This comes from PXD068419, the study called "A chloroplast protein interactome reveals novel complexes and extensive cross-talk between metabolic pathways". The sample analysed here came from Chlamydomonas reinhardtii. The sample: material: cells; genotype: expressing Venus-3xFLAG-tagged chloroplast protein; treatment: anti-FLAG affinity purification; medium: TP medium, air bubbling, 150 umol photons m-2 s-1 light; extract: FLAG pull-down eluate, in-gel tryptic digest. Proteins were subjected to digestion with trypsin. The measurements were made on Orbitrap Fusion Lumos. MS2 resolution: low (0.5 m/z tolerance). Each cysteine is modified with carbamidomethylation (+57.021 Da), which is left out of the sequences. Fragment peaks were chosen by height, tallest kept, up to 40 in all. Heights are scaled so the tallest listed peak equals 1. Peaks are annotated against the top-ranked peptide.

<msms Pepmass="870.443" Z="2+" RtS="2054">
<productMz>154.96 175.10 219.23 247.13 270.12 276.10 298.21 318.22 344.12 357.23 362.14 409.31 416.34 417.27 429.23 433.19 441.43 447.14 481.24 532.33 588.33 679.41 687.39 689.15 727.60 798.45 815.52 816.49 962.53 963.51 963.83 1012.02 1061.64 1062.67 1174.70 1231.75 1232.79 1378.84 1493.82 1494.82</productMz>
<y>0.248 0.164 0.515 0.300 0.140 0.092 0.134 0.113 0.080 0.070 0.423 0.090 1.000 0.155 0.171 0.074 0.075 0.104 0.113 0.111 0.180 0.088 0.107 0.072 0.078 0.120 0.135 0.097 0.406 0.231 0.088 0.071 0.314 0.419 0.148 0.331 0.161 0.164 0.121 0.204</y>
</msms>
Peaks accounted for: y1 +R 175.10, y4 +GIA 416.34, y6 +GD 588.33, y7 +V 687.39, y8 +Q 815.52, y9 +F 962.53, y10 +V 1061.64, y11 +I 1174.70, y12 +G 1231.75, y13 +F 1378.84, y14 +D 1493.82, b2 +M(+15.99)V 247.13, b3 +D 362.14, b6 +FGI 679.41, b14 1494.82, y8-NH3 798.45, b3-H2O 344.12, a2 219.23, a4 481.24, y4 M+1 417.27, y9 M+1 963.51, y12 M+1 1232.79
Shortlist:
#1 M(+15.99)VDFGIVFQVGDGIAR - 0.99
Mods: oxidation on M1 | Chemical formula: C78H122N20O23S | Calculated monoisotopic mass: 1738.8712 Da | Matched intensity: 71% | Backbone bonds with an ion: 12 of 15 | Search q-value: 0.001 | Protein: ATP synthase subunit alpha, chloroplastic (atpA, P26526) | Protein positions: 26-41 | Species: Chlamydomonas reinhardtii | Neutral mass: 1738.871 Da | Stretches of unproven order: M1-V2, G11-D12, G13-I14